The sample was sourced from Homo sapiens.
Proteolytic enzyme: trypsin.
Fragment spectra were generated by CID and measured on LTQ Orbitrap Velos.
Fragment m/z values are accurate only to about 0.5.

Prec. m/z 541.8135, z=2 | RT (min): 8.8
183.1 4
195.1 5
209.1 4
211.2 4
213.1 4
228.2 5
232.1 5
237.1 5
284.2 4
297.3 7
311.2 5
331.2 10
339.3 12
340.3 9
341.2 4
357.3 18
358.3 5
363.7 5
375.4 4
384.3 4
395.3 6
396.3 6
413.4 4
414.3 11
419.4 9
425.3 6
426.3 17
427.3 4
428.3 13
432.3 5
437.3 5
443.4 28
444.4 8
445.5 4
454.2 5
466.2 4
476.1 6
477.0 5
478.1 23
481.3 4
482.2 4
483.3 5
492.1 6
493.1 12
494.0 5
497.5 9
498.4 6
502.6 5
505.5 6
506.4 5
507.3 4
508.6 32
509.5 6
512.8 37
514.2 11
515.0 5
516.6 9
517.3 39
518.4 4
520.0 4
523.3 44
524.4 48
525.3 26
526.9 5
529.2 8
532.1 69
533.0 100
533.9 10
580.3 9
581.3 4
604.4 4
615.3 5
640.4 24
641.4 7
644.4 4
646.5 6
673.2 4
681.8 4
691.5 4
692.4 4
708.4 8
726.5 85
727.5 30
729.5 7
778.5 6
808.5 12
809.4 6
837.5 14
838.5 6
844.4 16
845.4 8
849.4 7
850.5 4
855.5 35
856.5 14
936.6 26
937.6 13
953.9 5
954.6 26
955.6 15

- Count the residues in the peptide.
  Residue count: 10.

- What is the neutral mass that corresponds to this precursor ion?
  1081.612 Da, which is the difference m/z − 1.00728 multiplied by 2.

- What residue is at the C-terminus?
  Lysine [K].

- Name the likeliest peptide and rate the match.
  KVEPGEPAKK, 0.99

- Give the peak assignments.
  y4 443.4, y7 726.5, y8 855.5, y8(2+) 428.3, y9 954.6, y9(2+) 478.1, b2 228.2, b3 357.3, b6 640.4, b8 808.5, b9 936.6, y4-H2O 425.3, y7-H2O 708.4, y8-H2O 837.5, b2-NH3 211.2, b3-H2O 339.3, b4-NH3 437.3, a4 or y4-NH3 426.3, precursor-H2O(2+) 533.0, b3 13C 358.3, y4 13C 444.4, b6 13C 641.4, y7 13C 727.5, b8 13C 809.4, y8 13C 856.5, y9 13C 955.6

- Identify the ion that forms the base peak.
  m/z 533.0 is labelled precursor-H2O(2+), which refers to the whole peptide after loss of water.